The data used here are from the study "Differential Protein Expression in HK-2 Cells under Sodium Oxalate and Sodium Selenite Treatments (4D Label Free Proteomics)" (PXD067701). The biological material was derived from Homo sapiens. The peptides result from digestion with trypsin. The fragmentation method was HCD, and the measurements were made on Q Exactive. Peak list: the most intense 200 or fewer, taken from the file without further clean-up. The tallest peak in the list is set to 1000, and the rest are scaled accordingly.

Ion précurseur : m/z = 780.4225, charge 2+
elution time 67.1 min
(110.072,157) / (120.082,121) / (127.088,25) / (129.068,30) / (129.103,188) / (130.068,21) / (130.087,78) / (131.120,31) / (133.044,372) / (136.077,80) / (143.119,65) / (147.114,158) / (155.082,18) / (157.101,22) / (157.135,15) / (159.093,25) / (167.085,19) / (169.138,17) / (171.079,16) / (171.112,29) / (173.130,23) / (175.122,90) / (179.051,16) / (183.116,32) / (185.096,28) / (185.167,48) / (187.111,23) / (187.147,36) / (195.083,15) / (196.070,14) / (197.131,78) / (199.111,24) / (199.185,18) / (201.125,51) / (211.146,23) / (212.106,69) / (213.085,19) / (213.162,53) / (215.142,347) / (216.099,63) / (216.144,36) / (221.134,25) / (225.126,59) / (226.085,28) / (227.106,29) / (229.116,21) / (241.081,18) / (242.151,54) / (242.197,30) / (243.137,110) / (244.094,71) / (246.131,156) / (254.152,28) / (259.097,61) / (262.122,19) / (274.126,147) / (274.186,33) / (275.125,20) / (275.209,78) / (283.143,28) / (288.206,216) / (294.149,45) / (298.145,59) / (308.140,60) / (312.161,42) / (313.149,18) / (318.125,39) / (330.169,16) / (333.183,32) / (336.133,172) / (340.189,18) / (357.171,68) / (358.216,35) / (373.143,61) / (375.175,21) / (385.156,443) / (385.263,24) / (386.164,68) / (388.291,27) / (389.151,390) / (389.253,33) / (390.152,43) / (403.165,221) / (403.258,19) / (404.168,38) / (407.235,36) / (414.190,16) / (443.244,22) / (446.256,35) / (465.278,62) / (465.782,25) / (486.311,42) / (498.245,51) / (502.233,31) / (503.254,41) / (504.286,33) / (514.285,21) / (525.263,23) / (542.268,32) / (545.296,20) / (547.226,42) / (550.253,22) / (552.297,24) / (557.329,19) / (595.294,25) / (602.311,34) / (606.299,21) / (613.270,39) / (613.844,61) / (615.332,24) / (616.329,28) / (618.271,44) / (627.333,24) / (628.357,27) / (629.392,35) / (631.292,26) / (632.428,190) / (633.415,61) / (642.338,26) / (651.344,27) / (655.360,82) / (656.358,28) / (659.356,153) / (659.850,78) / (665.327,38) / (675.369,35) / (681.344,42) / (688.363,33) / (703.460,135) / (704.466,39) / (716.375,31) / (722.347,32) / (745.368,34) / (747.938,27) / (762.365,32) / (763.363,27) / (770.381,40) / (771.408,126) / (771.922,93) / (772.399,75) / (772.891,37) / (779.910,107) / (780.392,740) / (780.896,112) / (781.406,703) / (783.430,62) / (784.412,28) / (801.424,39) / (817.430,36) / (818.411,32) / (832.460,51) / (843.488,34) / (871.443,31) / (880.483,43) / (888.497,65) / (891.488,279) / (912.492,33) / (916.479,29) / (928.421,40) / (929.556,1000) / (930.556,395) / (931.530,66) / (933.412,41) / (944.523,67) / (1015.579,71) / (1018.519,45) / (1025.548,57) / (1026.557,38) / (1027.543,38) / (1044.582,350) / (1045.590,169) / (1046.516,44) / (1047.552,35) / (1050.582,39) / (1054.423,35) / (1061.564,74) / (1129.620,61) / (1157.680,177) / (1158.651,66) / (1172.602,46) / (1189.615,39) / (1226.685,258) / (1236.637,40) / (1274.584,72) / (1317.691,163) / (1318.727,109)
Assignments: 147.114 y1; 275.209 y2; 388.291 y3; 632.428 y5; 703.460 y6; 929.556 y8; 465.278 y8++; 1044.582 y9; 1157.680 y10; 1317.691 y11; 659.356 y11++; 243.137 b2; 403.165 b3; 631.292 b5; 928.421 b8; 129.103 y1-H2O; 130.087 y1-NH3; 1027.543 y9-NH3; 514.285 y9-NH3++; 225.126 b2-H2O; 385.156 b3-H2O; 498.245 b4-H2O; 613.270 b5-H2O; 215.142 a2; 375.175 a3; 771.408 parent-H2O++; 298.145 int PEA; 358.216 int PFL; 389.151 int C[Carbamidomethyl]LD; 486.311 int PFLK; 542.268 int PEAPF; 120.082 imm(F); 133.044 imm(C(cam)); 216.144 a2 M+1; 390.152 int C[Carbamidomethyl]LD M+1; 404.168 b3 M+1; 465.782 y8++ M+1; 704.466 y6 M+1; 930.556 y8 M+1; 1045.590 y9 M+1
Sequence: EIC[Carbamidomethyl]LDPEAPFLKK
Chance of being right: 99%
Modified residues: carbamidomethylation on C3 | Error: +15.3 ppm | Intensity explained: 42% | Bonds covered: 9 of 12 | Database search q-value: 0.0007 | Source protein: C-X-C motif chemokine 5 (CXCL5, P42830) | Position in protein: 89-101 | Organism: Homo sapiens | Neutral mass: 1558.830 Da | Residues the ladder does not order: E1-I2, P6-E7, P9-F10